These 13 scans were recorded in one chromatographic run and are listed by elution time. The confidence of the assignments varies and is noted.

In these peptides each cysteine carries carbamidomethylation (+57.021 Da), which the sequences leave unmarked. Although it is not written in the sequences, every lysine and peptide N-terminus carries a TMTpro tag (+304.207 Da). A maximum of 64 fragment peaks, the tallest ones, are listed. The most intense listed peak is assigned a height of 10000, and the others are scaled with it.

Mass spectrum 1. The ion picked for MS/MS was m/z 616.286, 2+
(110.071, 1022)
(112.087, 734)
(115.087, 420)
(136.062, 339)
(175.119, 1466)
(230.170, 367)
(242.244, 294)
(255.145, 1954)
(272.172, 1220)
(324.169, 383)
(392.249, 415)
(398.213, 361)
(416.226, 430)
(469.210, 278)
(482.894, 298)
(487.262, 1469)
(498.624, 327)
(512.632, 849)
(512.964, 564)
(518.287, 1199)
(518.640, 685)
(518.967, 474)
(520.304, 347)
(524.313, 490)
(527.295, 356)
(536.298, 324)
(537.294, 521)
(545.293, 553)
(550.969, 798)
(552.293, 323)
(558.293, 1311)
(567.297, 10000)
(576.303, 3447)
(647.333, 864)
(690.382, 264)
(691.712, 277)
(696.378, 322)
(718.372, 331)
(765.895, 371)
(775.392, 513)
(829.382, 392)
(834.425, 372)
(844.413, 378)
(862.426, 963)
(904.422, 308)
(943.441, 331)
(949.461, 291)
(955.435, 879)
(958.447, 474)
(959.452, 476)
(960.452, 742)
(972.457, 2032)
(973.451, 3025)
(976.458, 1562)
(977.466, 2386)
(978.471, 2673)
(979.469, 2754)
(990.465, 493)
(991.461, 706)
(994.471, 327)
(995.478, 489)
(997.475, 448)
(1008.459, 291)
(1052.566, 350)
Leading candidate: SGS(+79.97)EAGSPR, 0.95
Bonds covered: 5 of 8
Assignments:
- 112.087: R-NH3 immonium
- 175.119: y1
- 255.145: y2-NH3
- 272.172: y2
- 392.249: b1
- 398.213: y4-H2O
- 416.226: y4
- 487.262: y5
- 518.287: b3-H3PO4
- 567.297: parent-H3PO4²⁺
- 647.333: b4-H3PO4
- 718.372: b5-H3PO4
- 775.392: b6-H3PO4
- 862.426: b7-H3PO4

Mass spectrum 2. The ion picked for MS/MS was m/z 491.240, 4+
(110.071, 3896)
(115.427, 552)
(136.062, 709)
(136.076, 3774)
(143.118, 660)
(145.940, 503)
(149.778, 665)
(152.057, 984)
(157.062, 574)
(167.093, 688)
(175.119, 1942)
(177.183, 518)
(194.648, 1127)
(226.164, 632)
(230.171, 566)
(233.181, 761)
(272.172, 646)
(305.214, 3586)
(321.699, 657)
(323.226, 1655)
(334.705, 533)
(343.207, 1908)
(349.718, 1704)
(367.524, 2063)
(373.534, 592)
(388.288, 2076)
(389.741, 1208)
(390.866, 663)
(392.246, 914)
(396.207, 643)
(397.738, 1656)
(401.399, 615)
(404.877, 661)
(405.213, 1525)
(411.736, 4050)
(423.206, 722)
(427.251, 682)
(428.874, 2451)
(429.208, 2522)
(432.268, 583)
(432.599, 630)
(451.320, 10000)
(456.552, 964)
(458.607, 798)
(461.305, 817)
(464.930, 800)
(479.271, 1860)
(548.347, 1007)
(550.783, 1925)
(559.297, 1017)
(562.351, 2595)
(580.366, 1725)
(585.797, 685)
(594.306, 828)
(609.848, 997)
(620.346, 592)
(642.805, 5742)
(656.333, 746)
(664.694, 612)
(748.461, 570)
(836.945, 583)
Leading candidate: SRHHYDS(+79.97)DEK, 0.99
Bonds covered: 7 of 9
Assignments:
- 110.071: H immonium
- 136.076: Y immonium
- 226.164: y1²⁺
- 305.214: cleaved tag
- 343.207: b3²⁺
- 367.524: b6³⁺
- 392.246: b1
- 411.736: b4²⁺
- 451.320: y1
- 548.347: b2
- 550.783: b6²⁺
- 562.351: y2-H2O
- 580.366: y2
- 642.805: b8-H3PO4²⁺

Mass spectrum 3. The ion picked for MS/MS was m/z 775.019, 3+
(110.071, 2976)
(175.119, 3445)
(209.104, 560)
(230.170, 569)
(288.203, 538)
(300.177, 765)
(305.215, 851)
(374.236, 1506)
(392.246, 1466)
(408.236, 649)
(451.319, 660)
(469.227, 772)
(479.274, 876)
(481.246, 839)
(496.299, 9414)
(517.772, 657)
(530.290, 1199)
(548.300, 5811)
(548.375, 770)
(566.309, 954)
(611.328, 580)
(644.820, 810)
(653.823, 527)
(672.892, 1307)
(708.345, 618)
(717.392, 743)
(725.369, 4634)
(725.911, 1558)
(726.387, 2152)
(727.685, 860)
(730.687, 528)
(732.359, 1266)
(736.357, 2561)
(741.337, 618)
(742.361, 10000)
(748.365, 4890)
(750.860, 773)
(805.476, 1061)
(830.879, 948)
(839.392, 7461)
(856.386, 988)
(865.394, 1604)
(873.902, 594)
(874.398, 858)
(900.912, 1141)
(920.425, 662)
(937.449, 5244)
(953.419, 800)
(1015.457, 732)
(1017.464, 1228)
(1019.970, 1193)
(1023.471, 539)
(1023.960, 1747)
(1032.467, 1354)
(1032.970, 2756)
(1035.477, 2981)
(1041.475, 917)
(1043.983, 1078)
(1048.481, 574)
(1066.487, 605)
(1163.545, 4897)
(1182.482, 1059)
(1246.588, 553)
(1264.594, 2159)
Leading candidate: SSS(+79.97)PCRTPEPDNDAHLR, 0.98
Bonds covered: 12 of 16
Assignments:
- 110.071: H immonium
- 175.119: y1
- 209.104: int. AH
- 288.203: y2
- 305.215: cleaved tag
- 392.246: b1
- 408.236: y3-NH3
- 469.227: y8²⁺
- 479.274: b2
- 481.246: b6-H3PO4²⁺
- 496.299: y4
- 548.300: b3-H3PO4
- 611.328: y5
- 644.820: b9-H3PO4²⁺
- 708.345: y6-NH3
- 725.369: y6
- 741.337: int. PCRTPE
- 742.361: parent-H3PO4³⁺
- 750.860: b11-H3PO4²⁺
- 830.879: y14-NH3²⁺
- 839.392: y14²⁺
- 865.394: b13-H3PO4²⁺
- 873.902: y15-H3PO4²⁺
- 874.398: y15-H3PO4²⁺ iso1
- 900.912: b14-H3PO4²⁺
- 920.425: y8-NH3
- 937.449: y8
- 1048.481: y9-H2O
- 1066.487: y9
- 1163.545: y10
- 1246.588: y11-H2O
- 1264.594: y11

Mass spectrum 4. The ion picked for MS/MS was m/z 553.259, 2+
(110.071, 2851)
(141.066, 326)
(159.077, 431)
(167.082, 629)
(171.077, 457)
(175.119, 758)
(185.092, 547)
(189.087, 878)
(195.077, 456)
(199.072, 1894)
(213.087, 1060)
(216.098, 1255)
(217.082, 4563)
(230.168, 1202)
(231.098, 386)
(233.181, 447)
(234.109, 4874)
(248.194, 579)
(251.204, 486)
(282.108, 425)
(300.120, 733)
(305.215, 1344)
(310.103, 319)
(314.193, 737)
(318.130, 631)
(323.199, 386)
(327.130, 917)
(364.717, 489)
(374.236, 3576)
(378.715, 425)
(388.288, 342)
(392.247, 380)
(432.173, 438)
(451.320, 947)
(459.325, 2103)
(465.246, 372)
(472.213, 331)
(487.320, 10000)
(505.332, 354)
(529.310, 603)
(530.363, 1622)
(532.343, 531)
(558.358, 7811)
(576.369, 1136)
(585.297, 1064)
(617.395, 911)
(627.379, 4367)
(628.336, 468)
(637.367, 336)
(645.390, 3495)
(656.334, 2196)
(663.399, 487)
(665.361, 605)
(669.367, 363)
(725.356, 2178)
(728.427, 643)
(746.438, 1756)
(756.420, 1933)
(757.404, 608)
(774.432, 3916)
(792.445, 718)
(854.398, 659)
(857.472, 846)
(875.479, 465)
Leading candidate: S(+79.97)LASETN, 0.99
Bonds covered: 4 of 6
Assignments:
- 141.066: int. AS-H2O
- 159.077: int. AS
- 213.087: int. ET-H2O
- 216.098: y2-H2O
- 217.082: y2-NH3
- 231.098: int. ET
- 234.109: y2
- 300.120: int. SET-H2O
- 305.215: cleaved tag
- 318.130: int. SET
- 432.173: y4-H2O
- 472.213: b1
- 487.320: b2-H3PO4
- 558.358: b3-H3PO4
- 585.297: b2
- 628.336: a3
- 645.390: b4-H3PO4
- 656.334: b3
- 725.356: b4-H2O
- 774.432: b5-H3PO4
- 854.398: b5-H2O
- 875.479: b6-H3PO4

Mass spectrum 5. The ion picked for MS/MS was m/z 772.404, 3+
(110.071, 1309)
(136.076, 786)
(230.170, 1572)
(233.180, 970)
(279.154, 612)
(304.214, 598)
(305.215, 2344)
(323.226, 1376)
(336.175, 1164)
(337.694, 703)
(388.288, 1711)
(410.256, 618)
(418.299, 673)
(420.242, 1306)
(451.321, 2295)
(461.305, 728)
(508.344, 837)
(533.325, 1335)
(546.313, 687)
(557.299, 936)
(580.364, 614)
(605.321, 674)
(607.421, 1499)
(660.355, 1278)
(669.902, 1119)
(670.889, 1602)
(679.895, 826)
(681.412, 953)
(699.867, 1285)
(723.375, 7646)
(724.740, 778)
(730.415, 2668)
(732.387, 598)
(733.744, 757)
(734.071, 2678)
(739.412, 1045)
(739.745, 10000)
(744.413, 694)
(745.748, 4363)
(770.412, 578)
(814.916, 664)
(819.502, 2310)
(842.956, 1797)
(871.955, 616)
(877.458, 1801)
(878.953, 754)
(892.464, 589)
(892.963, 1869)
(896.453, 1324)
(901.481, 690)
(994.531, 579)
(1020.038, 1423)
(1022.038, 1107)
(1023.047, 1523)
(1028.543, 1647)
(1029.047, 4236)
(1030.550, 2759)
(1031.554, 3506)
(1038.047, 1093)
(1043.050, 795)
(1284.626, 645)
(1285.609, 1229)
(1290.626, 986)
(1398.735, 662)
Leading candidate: LDSQEPGRQT(+79.97)PDRK, 0.85 or another sequence or form, 0.15
Bonds covered: 6 of 13
Assignments:
- 304.214: y2²⁺
- 305.215: cleaved tag
- 410.256: y4²⁺
- 418.299: b1
- 451.321: y1
- 533.325: b2
- 607.421: y2
- 670.889: y9-H3PO4²⁺
- 699.867: b10-H3PO4²⁺
- 739.745: parent-H3PO4³⁺
- 819.502: y4
- 842.956: y12-H3PO4²⁺
- 877.458: b5
- 1398.735: b10-H3PO4

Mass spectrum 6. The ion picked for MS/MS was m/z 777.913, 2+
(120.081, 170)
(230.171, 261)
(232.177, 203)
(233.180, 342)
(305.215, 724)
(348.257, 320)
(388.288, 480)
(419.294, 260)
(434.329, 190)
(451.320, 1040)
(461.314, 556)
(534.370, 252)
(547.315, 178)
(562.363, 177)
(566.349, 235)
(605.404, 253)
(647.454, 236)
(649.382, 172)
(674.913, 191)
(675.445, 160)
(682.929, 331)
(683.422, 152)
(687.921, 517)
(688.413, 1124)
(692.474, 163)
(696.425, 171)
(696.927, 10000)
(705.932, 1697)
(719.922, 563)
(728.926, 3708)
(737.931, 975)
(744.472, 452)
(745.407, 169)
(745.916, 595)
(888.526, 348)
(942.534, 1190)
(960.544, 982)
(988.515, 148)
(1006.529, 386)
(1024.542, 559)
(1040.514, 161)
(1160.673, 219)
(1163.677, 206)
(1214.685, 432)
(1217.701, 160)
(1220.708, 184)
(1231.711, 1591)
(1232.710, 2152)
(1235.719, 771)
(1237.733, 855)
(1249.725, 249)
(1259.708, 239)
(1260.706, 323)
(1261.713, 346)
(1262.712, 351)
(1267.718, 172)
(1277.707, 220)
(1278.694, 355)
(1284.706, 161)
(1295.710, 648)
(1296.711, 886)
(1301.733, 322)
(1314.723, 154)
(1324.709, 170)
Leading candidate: RTLS(+79.97)M(+15.99)DK, 0.99
Bonds covered: 5 of 6
Assignments:
- 305.215: cleaved tag
- 451.320: y1
- 461.314: b1
- 534.370: a2
- 562.363: b2
- 566.349: y2
- 647.454: a3
- 649.382: y3-CH4SO
- 675.445: b3
- 728.926: parent-H3PO4²⁺
- 744.472: b4-H3PO4
- 745.916: parent-CH4SO²⁺
- 1006.529: b6-H3PO4
- 1040.514: b6-CH4SO

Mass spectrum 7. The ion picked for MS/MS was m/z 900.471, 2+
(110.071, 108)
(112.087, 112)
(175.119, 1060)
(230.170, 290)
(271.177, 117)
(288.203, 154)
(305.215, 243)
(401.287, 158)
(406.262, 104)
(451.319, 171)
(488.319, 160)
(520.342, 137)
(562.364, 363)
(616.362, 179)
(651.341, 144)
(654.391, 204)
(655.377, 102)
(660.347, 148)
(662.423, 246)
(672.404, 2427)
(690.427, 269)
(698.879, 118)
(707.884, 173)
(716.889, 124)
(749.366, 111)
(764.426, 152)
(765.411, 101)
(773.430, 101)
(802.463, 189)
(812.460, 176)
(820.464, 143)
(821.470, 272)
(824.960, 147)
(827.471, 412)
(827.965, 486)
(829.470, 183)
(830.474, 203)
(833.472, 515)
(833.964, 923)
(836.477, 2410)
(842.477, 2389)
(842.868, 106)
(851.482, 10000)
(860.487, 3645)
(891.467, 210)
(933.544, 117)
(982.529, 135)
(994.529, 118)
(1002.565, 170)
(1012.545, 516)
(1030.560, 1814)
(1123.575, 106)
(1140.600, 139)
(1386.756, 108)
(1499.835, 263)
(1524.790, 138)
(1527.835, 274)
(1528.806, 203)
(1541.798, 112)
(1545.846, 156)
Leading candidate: TRQPSSS(+79.97)PSSIIR, 0.90 or TRQPS(+79.97)SSPSSIIR, 0.05
Too few site-determining ions to place the modification firmly.
Bonds covered: 8 of 12
Assignments (top candidate):
- 112.087: R-NH3 immonium
- 175.119: y1
- 271.177: y2-NH3
- 288.203: y2
- 305.215: cleaved tag
- 401.287: y3
- 406.262: b1
- 488.319: y4
- 562.364: b2
- 651.341: b10-H3PO4²⁺
- 654.391: y6-H2O
- 655.377: y6-NH3
- 662.423: a3
- 672.404: y6
- 690.427: b3
- 707.884: b11-H3PO4²⁺
- 764.426: b12-H3PO4²⁺
- 851.482: parent-H3PO4²⁺
- 891.467: parent-H2O²⁺
- 1012.545: y10-H3PO4
- 1030.560: b7-H3PO4
- 1140.600: y11-H3PO4
- 1527.835: b12-H3PO4

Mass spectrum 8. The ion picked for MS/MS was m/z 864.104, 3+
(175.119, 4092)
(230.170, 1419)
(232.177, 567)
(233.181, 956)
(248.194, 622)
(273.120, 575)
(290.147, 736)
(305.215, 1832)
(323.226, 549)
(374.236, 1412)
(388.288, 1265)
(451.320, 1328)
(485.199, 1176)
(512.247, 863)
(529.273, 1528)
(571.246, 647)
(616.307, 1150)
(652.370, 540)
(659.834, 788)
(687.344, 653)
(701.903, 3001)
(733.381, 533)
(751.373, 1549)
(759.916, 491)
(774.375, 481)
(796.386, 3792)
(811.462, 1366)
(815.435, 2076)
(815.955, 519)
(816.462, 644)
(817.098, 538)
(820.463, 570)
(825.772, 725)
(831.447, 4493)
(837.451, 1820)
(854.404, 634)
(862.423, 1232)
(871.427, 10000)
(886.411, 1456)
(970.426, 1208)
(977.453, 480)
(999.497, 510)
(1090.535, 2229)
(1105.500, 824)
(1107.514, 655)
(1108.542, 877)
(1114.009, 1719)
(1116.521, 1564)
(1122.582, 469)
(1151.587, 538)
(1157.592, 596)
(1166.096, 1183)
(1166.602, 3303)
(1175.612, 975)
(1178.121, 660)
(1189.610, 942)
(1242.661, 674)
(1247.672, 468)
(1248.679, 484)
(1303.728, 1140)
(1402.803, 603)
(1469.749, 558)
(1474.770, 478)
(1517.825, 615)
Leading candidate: S(+79.97)GSSQELDVKPSASPQER, 0.85 or SGS(+79.97)SQELDVKPSASPQER, 0.05 or SGSS(+79.97)QELDVKPSASPQER, 0.05
Too few site-determining ions to place the modification firmly.
Bonds covered: 10 of 17
Assignments (top candidate):
- 175.119: y1
- 305.215: cleaved tag
- 512.247: y4-NH3
- 529.273: y4
- 616.307: y5
- 652.370: y9²⁺
- 687.344: y6
- 701.903: y10²⁺
- 733.381: b5-H3PO4
- 774.375: y7
- 811.462: b10-H3PO4²⁺
- 815.955: y12²⁺
- 816.462: y12²⁺ iso1
- 831.447: parent-H3PO4³⁺
- 854.404: y8-NH3
- 862.423: b6-H3PO4
- 871.427: y8
- 1090.535: b8-H3PO4
- 1189.610: b9-H3PO4
- 1303.728: y9
- 1402.803: y10
- 1517.825: y11

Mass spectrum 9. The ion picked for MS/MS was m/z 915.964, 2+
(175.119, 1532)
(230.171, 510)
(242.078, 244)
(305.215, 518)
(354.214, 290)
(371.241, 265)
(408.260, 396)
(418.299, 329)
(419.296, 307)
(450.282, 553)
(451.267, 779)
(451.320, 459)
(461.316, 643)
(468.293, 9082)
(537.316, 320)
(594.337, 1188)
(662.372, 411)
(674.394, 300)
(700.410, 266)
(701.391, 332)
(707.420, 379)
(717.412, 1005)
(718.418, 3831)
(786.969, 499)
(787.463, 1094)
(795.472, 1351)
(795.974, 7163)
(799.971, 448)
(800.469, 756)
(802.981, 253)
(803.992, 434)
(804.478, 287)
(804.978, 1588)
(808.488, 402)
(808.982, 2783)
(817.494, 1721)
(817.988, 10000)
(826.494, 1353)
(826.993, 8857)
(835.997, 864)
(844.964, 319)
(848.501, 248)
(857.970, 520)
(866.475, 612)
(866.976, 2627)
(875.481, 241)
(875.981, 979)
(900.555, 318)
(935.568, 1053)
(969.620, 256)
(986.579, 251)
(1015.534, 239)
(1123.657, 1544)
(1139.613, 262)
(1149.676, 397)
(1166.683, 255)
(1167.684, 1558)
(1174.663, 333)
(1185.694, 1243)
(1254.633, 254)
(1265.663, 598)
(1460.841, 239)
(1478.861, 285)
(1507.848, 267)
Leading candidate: RSTS(+79.97)PIIGS(+79.97)PPVR, 0.80 or RS(+79.97)TSPIIGS(+79.97)PPVR, 0.10 or RST(+79.97)SPIIGS(+79.97)PPVR, 0.05
Too few site-determining ions to place the modification firmly.
Assignments (top candidate):
- 175.119: y1
- 305.215: cleaved tag
- 354.214: y3-NH3
- 371.241: y3
- 450.282: y4-H2O
- 451.267: y4-NH3
- 461.316: b1
- 468.293: y4
- 537.316: y5-H3PO4
- 594.337: y6-H3PO4
- 707.420: y7-H3PO4
- 718.418: b4-H3PO4
- 866.976: parent-H3PO4²⁺
- 1015.534: y9
- 1139.613: b7
- 1265.663: b9-H3PO4

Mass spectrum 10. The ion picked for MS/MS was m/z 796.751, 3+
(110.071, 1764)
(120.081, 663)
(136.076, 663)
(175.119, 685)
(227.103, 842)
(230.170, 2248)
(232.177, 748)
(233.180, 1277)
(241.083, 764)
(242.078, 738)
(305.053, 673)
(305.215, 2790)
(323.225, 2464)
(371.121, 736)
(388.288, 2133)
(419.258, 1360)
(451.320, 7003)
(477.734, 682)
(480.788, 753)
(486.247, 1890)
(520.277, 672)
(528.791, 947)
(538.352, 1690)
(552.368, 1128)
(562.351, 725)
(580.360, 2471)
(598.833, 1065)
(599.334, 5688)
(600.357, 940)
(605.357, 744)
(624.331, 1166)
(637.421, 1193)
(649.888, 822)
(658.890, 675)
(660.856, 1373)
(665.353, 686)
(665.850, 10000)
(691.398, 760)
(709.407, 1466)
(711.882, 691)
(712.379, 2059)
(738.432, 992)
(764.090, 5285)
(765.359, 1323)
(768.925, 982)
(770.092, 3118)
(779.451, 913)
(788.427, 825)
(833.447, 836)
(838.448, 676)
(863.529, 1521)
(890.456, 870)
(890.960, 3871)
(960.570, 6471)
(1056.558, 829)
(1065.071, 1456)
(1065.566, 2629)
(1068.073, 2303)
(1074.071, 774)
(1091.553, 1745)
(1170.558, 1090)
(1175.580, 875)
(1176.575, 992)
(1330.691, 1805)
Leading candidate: NVSEELDRT(+79.97)PPEVSK, 0.99
Bonds covered: 8 of 14
Assignments:
- 305.215: cleaved tag
- 419.258: b1
- 451.320: y1
- 480.788: y6²⁺
- 538.352: y2
- 600.357: y8-H3PO4²⁺
- 605.357: b3
- 624.331: b8²⁺
- 637.421: y3
- 665.850: b9-H3PO4²⁺
- 764.090: parent-H3PO4³⁺
- 960.570: y6
- 1091.553: b7
- 1330.691: b9-H3PO4

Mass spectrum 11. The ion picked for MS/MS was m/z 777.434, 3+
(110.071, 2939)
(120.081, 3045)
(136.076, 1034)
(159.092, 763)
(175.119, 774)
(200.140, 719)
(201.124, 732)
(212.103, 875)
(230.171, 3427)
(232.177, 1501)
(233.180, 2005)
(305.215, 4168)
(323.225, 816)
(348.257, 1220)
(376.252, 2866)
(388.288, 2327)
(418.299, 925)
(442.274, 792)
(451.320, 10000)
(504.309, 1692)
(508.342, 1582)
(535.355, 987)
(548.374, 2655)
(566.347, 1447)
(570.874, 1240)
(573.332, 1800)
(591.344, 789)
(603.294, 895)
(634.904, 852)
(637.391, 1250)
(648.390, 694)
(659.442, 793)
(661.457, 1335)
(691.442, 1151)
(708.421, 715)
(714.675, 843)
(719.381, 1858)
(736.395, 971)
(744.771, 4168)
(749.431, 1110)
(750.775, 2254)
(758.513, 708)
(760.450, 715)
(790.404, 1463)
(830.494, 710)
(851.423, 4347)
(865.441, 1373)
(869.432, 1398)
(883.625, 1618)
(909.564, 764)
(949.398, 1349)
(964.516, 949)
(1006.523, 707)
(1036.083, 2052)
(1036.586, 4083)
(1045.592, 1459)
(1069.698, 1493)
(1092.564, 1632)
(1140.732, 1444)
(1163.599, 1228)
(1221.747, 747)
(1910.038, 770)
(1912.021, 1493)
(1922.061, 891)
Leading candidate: AQS(+79.97)YDIQAWKK, 0.99
Bonds covered: 9 of 10
Assignments:
- 136.076: Y immonium
- 159.092: W immonium
- 305.215: cleaved tag
- 348.257: a1
- 376.252: b1
- 451.320: y1
- 504.309: b2
- 535.355: y3²⁺
- 570.874: y4²⁺
- 573.332: b3-H3PO4
- 634.904: y5²⁺
- 691.442: y6²⁺
- 736.395: b4-H3PO4
- 744.771: parent-H3PO4³⁺
- 830.494: y8²⁺
- 851.423: b5-H3PO4
- 883.625: y2
- 949.398: b5
- 964.516: b6-H3PO4
- 1069.698: y3
- 1092.564: b7-H3PO4
- 1140.732: y4
- 1163.599: b8-H3PO4

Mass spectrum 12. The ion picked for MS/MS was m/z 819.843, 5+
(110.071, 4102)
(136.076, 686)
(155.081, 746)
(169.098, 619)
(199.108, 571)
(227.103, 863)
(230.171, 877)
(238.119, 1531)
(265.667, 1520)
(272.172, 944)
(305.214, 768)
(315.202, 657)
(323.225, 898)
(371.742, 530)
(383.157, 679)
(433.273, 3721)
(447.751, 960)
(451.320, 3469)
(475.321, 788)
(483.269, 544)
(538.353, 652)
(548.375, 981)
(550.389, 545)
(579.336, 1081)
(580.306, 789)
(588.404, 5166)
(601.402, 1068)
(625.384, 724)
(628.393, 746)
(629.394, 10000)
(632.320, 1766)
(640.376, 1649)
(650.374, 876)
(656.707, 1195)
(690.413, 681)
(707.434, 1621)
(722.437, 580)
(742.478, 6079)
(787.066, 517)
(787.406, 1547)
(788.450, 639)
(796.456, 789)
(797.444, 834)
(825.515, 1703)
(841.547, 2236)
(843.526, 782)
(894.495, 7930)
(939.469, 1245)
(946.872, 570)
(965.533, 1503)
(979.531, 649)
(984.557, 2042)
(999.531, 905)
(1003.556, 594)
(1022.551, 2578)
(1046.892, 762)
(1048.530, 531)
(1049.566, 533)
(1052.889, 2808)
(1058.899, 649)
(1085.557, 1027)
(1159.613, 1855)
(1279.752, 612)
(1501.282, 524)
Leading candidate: GAPVIVPELGKPRQS(+79.97)PLTYEDHGAPFAGHLPR, 0.85 or another sequence or form, 0.15
Bonds covered: 13 of 31
Assignments:
- 110.071: H immonium
- 136.076: Y immonium
- 169.098: int. AP
- 199.108: int. PE-CO
- 227.103: int. PE
- 272.172: y2
- 305.214: cleaved tag
- 433.273: b2
- 447.751: y8²⁺
- 483.269: y9²⁺
- 579.336: y5
- 580.306: y11²⁺
- 601.402: a4
- 629.394: b4
- 650.374: y6
- 742.478: b5
- 797.444: y7
- 841.547: b6
- 894.495: y8
- 939.469: y17²⁺
- 965.533: y9
- 979.531: b21³⁺
- 1022.551: y10
- 1085.557: y26³⁺
- 1159.613: y11

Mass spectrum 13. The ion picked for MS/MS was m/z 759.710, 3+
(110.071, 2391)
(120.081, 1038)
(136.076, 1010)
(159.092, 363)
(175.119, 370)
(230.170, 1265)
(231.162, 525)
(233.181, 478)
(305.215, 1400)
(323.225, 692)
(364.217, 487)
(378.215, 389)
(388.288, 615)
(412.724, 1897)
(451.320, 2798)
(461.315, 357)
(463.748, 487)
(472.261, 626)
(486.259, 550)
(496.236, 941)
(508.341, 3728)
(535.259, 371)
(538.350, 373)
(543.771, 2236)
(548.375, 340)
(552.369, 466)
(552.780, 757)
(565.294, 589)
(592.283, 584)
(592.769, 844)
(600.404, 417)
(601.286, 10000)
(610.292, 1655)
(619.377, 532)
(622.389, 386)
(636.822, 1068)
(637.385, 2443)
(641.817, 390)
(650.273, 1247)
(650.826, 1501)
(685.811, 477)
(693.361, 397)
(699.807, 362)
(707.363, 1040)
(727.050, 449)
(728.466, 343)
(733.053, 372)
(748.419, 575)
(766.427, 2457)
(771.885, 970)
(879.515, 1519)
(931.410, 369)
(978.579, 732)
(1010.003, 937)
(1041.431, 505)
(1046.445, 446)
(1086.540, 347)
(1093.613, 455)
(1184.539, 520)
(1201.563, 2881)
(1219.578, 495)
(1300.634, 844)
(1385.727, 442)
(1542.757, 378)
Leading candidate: RMYS(+79.97)FDDVLEEGK, 0.99
Bonds covered: 9 of 12
Assignments:
- 120.081: F immonium
- 136.076: Y immonium
- 231.162: b1²⁺
- 305.215: cleaved tag
- 378.215: b3²⁺
- 412.724: b4-H3PO4²⁺
- 451.320: y1
- 461.315: b1
- 486.259: b5-H3PO4²⁺
- 508.341: y2
- 543.771: b6-H3PO4²⁺
- 601.286: b7-H3PO4²⁺
- 619.377: y3-H2O
- 637.385: y3
- 650.273: b7²⁺
- 650.826: b8-H3PO4²⁺
- 699.807: b8²⁺
- 707.363: b9-H3PO4²⁺
- 727.050: parent-H3PO4³⁺
- 748.419: y4-H2O
- 766.427: y4
- 771.885: b10-H3PO4²⁺
- 879.515: y5
- 978.579: y6
- 1086.540: b6-H3PO4
- 1093.613: y7
- 1201.563: b7-H3PO4
- 1300.634: b8-H3PO4
- 1542.757: b10-H3PO4

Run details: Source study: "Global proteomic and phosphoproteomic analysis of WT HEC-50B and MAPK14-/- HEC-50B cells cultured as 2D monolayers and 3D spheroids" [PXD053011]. Sample origin: Homo sapiens. The sample: strain: HEC-50B; material: cells; time: 12 days culture; extract: phosphopeptides (Fe-NTA enrichment); mixed conditions: wild type and MAPK14 knockout, 2D monolayer and 3D spheroid; fraction: 3. The peptides come from proteins digested with trypsin. Instrument used: Orbitrap Exploris 480. Fragmentation used: HCD.